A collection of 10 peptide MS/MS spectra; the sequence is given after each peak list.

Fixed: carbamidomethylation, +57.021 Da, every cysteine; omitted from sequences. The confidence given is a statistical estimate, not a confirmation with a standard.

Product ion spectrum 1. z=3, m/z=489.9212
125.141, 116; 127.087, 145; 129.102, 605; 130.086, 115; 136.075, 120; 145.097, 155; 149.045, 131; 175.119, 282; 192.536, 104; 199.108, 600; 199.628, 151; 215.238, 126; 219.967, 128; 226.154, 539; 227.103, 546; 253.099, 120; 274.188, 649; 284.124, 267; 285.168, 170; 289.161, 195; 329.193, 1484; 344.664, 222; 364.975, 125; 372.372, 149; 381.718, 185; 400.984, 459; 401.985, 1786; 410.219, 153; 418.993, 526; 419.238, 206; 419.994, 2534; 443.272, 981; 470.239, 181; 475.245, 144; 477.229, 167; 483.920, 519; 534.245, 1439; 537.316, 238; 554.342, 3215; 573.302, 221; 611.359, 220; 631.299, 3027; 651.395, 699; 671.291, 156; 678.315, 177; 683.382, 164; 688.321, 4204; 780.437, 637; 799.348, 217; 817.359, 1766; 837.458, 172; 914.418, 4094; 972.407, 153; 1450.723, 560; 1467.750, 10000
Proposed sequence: RATPKPEGPGGMGGR (confidence 0.99)
Peak assignments: parent 1467.750, y_8 688.321, y_10 914.418, b_5 554.342, y_7 631.299, y_9 817.359, b_3 329.193, y_6 534.245, b_6 651.395, b_7 780.437, internal TP 199.108, internal PE 227.103, internal PK 226.154, parent-H2O³⁺ 483.920, y_1 175.119, internal PEG 284.124, b_5-NH3 537.316, y_8²⁺ 344.664, y_9-H2O 799.348, b_8²⁺ 419.238, y_3 289.161, b_7-H2O²⁺ 381.718, b_8 837.458, y_5 477.229, y_8-NH3 671.291

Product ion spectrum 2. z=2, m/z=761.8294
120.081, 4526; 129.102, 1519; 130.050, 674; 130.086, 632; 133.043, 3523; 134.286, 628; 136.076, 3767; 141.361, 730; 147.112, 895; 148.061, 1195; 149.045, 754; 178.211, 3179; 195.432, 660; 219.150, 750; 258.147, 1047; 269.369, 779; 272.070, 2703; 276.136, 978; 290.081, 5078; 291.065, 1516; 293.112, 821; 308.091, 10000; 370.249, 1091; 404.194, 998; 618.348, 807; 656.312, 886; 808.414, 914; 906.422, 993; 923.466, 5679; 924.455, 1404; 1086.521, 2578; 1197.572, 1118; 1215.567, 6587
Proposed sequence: KIQFQYDYECE (confidence 0.99)
Peak assignments: y_2 308.091, b_9 1215.567, b_7 923.466, y_2-H2O 290.081, Imm-F 120.081, Imm-Y 136.076, Imm-C(cam) 133.043, b_8 1086.521, y_1 148.061, b_9-H2O 1197.572, b_3 370.249, internal QFQ 404.194, internal QF 276.136, internal YE 293.112, y_1-H2O 130.050

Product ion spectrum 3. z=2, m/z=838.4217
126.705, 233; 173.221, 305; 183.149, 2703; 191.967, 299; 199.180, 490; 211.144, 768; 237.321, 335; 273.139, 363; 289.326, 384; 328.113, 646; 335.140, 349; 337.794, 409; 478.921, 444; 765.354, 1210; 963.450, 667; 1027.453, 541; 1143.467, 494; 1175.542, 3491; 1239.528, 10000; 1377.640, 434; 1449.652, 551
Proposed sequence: LIPLPDDFSELM(ox)NR (confidence 0.90)
Peak assignments: y_10 1239.528, internal IP-CO 183.149, y_6 765.354, internal IP 211.144, y_8-CH4SO 963.450, internal PDD 328.113, y_12 1449.652, y_8 1027.453, a_2 199.180

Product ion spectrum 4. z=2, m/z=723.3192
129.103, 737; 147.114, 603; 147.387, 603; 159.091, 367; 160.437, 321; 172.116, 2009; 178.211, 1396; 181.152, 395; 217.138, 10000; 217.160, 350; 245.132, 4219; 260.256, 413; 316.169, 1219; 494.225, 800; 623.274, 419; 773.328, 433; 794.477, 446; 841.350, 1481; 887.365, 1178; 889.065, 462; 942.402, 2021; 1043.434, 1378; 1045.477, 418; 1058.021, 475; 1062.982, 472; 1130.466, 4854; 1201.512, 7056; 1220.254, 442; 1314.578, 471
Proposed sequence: MLASTTSMESMEK (confidence 0.99)
Peak assignments: a_2 217.138, y_11 1201.512, y_10 1130.466, b_2 245.132, y_8 942.402, y_7 841.350, y_9 1043.434, b_3 316.169, y_4 494.225, y_1-H2O 129.103, y_1 147.114, y_12 1314.578, y_5 623.274

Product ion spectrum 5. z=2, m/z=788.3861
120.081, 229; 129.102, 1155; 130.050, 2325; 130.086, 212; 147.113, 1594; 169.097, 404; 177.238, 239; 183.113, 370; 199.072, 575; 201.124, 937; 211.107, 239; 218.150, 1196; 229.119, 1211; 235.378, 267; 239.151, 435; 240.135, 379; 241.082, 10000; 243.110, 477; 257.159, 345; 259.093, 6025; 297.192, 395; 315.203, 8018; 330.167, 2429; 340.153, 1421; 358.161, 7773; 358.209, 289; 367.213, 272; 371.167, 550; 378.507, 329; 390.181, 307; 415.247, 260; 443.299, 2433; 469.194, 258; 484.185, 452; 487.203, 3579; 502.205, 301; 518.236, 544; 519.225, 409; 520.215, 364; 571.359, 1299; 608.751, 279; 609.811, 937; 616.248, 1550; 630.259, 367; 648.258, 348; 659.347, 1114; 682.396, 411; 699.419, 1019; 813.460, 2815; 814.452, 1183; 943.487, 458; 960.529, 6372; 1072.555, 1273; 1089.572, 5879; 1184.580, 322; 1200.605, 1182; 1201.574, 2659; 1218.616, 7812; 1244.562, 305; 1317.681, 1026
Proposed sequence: (ac)-SEVEEFNQQKPAK (confidence 0.99)
Peak assignments: b_2-H2O 241.082, y_3 315.203, y_10 1218.616, b_3 358.161, y_8 960.529, b_2 259.093, y_9 1089.572, b_4 487.203, y_7 813.460, y_4 443.299, a_3 330.167, b_1 130.050, y_1 147.113, b_5 616.248, b_3-H2O 340.153, y_5 571.359, y_9-NH3 1072.555, internal EV 229.119, y_2 218.150, y_10-H2O 1200.605, y_1-H2O 129.102, y_11²⁺ 659.347, y_11 1317.681, y_6 699.419, y_2-NH3 201.124, y_10²⁺ 609.811, internal NQQ 371.167, internal FNQQ 518.236, internal NQ 243.110, y_6-NH3 682.396, internal EFNQ 519.225, internal PA 169.097, y_3-H2O 297.192, internal QK 257.159, internal FNQ 390.181, b_4-H2O 469.194, internal EV-H2O 211.107, Imm-F 120.081, y_1-NH3 130.086

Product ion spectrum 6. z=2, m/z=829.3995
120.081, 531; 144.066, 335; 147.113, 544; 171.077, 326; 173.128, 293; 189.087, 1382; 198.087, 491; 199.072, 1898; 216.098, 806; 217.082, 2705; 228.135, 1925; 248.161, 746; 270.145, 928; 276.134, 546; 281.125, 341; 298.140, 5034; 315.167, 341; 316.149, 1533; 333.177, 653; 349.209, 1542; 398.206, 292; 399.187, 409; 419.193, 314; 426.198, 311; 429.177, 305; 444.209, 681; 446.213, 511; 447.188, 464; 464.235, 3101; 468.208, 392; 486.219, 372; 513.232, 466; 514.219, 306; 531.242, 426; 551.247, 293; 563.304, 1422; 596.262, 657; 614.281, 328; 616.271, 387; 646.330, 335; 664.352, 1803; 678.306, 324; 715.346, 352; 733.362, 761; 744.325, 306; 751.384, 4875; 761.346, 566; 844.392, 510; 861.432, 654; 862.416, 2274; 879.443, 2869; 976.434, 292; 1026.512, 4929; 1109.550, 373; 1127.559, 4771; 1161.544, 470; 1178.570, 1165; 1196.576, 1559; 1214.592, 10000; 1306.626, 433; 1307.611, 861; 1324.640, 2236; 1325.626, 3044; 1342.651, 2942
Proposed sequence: DTVQSTFQSTVDTTK (confidence 0.99)
Peak assignments: y_11 1214.592, b_3-H2O 298.140, y_9 1026.512, y_7 751.384, y_10 1127.559, y_4 464.235, y_12-NH3 1325.626, y_12 1342.651, y_8 879.443, b_2 217.082, y_8-NH3 862.416, y_12-H2O 1324.640, internal VQ 228.135, b_2-H2O 199.072, y_6 664.352, y_11-H2O 1196.576, y_3 349.209, b_3 316.149, y_5 563.304, a_2 189.087, internal QS 216.098, y_2 248.161, b_4 444.209, y_8-H2O 861.432, b_7-H2O 761.346, internal FQ 276.134, y_1 147.113, Imm-F 120.081, internal QS-H2O 198.087, b_5-H2O 513.232, b_5 531.242, y_10-H2O 1109.550, internal VQS 315.167, b_6-H2O 614.281, b_4-H2O 426.198, b_5-NH3 514.219, b_9-H2O 976.434

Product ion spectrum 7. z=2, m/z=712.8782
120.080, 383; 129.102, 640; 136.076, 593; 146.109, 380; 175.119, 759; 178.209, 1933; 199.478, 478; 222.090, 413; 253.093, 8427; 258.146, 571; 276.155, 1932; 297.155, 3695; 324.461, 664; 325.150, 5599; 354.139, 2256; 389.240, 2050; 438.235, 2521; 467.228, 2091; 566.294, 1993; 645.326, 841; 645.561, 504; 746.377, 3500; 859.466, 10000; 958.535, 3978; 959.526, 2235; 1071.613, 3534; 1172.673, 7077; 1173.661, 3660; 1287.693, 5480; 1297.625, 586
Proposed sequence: HDTLVLTQAAAER (confidence 0.99)
Peak assignments: y_8 859.466, b_2 253.093, y_11 1172.673, y_12 1287.693, y_9 958.535, y_10 1071.613, y_7 746.377, b_3 354.139, b_4 467.228, b_5 566.294, y_6 645.326, y_1 175.119

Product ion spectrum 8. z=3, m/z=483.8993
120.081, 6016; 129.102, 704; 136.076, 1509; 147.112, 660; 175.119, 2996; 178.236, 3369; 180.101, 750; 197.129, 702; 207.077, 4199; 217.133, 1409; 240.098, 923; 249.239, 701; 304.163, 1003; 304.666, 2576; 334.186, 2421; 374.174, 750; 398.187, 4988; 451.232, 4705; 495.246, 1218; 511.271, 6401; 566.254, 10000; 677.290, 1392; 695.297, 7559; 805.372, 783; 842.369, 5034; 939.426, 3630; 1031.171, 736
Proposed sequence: LM(ox)HIPFEDFER (confidence 0.99)
Peak assignments: y_4 566.254, y_5 695.297, b_4 511.271, Imm-F 120.081, y_6 842.369, b_3 398.187, y_3 451.232, y_7 939.426, y_1 175.119, b_5²⁺ 304.666, b_3-CH4SO 334.186, y_5-H2O 677.290, y_2 304.163, internal PFE 374.174, b_2-CH4SO 197.129

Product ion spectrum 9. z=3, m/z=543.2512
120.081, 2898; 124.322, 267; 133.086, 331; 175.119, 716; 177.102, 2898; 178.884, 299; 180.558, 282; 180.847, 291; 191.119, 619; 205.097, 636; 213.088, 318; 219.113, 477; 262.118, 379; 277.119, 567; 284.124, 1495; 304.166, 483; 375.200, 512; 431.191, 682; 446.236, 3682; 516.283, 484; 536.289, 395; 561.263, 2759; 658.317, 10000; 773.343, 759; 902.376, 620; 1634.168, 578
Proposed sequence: GFGFVAFEDPDAAER (confidence 0.99)
Peak assignments: y_6 658.317, y_4 446.236, Imm-F 120.081, a_2 177.102, y_5 561.263, internal PDA 284.124, y_7 773.343, y_1 175.119, b_2 205.097, internal AF-CO 191.119, internal FE 277.119, y_3 375.200, y_2 304.166, internal AF 219.113, b_3 262.118, internal DP 213.088

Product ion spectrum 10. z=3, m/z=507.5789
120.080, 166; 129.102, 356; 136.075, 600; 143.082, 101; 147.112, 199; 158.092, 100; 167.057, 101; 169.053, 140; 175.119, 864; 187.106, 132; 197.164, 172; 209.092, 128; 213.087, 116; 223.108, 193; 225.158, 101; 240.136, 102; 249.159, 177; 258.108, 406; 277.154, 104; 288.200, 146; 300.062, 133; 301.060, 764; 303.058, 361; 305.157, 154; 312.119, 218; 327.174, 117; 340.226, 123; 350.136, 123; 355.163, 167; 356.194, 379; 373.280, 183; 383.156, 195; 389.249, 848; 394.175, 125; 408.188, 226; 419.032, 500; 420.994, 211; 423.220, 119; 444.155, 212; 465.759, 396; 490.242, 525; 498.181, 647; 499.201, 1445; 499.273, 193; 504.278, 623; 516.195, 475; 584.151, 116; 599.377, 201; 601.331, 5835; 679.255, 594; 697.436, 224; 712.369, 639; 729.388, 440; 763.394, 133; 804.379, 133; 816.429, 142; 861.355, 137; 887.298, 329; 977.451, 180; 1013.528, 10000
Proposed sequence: EEAADYLQPDTIR (confidence 0.99)
Peak assignments: y_5 601.331, y_1 175.119, y_3 389.249, b_5-H2O 498.181, y_6-NH3 712.369, y_4 504.278, Imm-Y 136.075, b_6 679.255, b_5 516.195, y_6 729.388, internal AAD 258.108, y_6-H2O²⁺ 356.194, b_3-H2O 312.119, b_4-H2O 383.156, y_2 288.200, internal ADY 350.136, y_1-NH3 158.092

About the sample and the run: Organisms in this study: Spodoptera frugiperda and Trichoplusia ni. Protease: trypsin. Fragments with a clear isotope pattern were recalculated as singly charged ions.